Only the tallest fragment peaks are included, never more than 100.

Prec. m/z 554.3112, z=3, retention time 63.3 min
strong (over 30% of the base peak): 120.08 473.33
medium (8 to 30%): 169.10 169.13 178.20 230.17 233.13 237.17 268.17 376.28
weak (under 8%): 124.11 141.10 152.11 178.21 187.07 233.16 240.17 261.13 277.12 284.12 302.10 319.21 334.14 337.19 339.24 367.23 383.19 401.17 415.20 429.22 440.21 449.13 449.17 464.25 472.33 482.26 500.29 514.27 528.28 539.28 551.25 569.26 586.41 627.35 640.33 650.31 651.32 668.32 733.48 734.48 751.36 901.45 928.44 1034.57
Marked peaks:
376.28	y1+
473.33	y2+
237.17	y2++
586.41	y3+
733.48	y4+
1034.57	y7+
261.13	b2+
429.22	b4+
528.28	b5+
627.35	b6+
928.44	b9+
233.13	a2+
500.29	a5+
141.10	internal PA-CO
169.10	internal PA
187.07	internal GE
268.17	internal PAV
277.12	internal EF
302.10	internal DGE
334.14	internal GEF
367.23	internal PAVV
401.17	internal VDGE
449.17	internal DGEF
482.26	internal PAVVD
539.28	internal PAVVDG
120.08	imm(F)
230.17	whole tag
Candidate peptides: {"M(+15.99)IPAVVDGEFLPK(+229.16)": 0.99}
Modified residues: oxidation on M1 and a TMT 6/10/11-plex tag on K13
Share of listed intensity explained: 84%
Cleavages seen: 8 of 12
Source protein: Pyrethroid hydrolase Ces2a (Ces2a, Q8QZR3)
Position in protein: 308-320
Organism: Mus musculus
Precursor neutral mass: 1659.912 Da

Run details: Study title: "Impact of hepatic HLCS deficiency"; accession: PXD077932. The sample was prepared from Mus musculus. The sample: run type: fraction series; material: liver; genotype: Hlcs floxed; time: 24 h fasted; tmt mix: eGFP-injected control and iCre-injected Hlcs liver knockout; fraction: 15. Protein digestion was performed with trypsin. Mass spectrometer Orbitrap Fusion Lumos, fragmentation HCD.